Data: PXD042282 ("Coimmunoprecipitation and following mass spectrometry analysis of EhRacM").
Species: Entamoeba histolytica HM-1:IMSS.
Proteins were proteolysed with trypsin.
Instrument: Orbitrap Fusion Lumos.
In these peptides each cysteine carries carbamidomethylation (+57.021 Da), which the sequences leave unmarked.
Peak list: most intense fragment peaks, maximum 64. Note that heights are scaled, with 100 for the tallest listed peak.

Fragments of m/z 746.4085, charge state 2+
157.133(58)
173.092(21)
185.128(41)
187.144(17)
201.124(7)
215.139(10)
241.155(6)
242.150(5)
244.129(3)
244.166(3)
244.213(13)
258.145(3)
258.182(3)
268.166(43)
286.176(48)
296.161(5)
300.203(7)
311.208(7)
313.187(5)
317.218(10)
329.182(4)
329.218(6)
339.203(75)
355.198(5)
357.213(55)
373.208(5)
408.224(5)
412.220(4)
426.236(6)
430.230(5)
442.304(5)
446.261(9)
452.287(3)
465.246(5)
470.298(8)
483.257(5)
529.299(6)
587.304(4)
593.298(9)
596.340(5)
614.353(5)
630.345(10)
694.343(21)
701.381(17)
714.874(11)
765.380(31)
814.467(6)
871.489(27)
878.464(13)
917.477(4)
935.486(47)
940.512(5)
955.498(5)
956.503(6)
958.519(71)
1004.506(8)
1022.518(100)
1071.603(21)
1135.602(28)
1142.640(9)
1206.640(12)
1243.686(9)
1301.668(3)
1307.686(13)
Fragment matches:
a2 157.133
internal-TA 173.092
b2 185.128
internal-IT-CO 187.144
internal-IS 201.124
internal-IT 215.139
internal-GLA 242.150
internal-ISG 258.145
a3 258.182
b3-H2O 268.166
b3 286.176
y3 317.218
internal-AISG 329.182
a4 329.218
b4-H2O 339.203
b4 357.213
internal-TAIS 373.208
a5 442.304
y4 446.261
b5-H2O 452.287
b5 470.298
y5-CH4SO 529.299
y5 593.298
b7-H2O 596.340
b7 614.353
y6-CH4SO 630.345
y6 694.343
y7-CH4SO 701.381
y7 765.380
y8-CH4SO 814.467
y9-CH4SO 871.489
y8 878.464
y9-H2O 917.477
y9 935.486
y10-CH4SO 958.519
y10-H2O 1004.506
y10 1022.518
y11-CH4SO 1071.603
y11 1135.602
y12-CH4SO 1142.640
y12 1206.640
y13-CH4SO 1243.686
y13 1307.686
Putative peptide: AITAISGLATM[Oxidation]EGLK
Confidence: 0.99
Other possibilities: none
PTMs: oxidation on M11
Share of listed intensity explained: 88%
Backbone bonds with an ion: 11 of 14
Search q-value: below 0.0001
From protein: Uncharacterized protein (EHI_068510, C4LU42)
Species: Entamoeba histolytica